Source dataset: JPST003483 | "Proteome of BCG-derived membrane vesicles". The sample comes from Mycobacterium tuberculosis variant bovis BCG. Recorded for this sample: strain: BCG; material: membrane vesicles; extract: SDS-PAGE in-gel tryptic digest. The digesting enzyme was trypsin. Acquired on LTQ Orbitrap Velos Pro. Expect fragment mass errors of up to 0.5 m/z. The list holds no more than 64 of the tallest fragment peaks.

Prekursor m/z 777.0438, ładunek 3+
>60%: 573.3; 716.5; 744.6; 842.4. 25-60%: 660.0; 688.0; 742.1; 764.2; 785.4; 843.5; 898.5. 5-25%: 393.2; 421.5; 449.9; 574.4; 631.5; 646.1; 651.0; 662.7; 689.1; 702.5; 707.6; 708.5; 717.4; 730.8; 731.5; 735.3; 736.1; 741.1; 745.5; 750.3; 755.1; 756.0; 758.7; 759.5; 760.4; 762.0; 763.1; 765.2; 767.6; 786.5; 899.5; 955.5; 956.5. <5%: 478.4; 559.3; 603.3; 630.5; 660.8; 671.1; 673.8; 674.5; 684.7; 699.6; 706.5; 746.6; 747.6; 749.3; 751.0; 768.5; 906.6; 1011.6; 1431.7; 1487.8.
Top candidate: GFQSIH[Carbamidomethyl]ESDM[Oxidation]LLLPDPETAR
Confidence in the match: 0.25
Alternative assignments: [Carbamidomethyl]-GFQSIHESDM[Oxidation]LLLPDPETAR - 0.05
Too few site-determining ions to place the modification firmly.
Labelled peaks (top candidate):
- y7²⁺, 393.2
- y8²⁺, 449.9
- y5, 573.3
- y5 13C, 574.4
- b10²⁺, 603.3
- y16-H2O³⁺, 631.5
- b11²⁺, 660.0
- y6, 688.0
- y6 13C, 689.1
- b12-H2O²⁺, 707.6
- b12²⁺, 716.5
- b13-H2O²⁺, 764.2
- y7, 785.4
- y7 13C, 786.5
- y8, 898.5
- y8 13C, 899.5
- y16²⁺, 955.5
- y9, 1011.6
- b12, 1431.7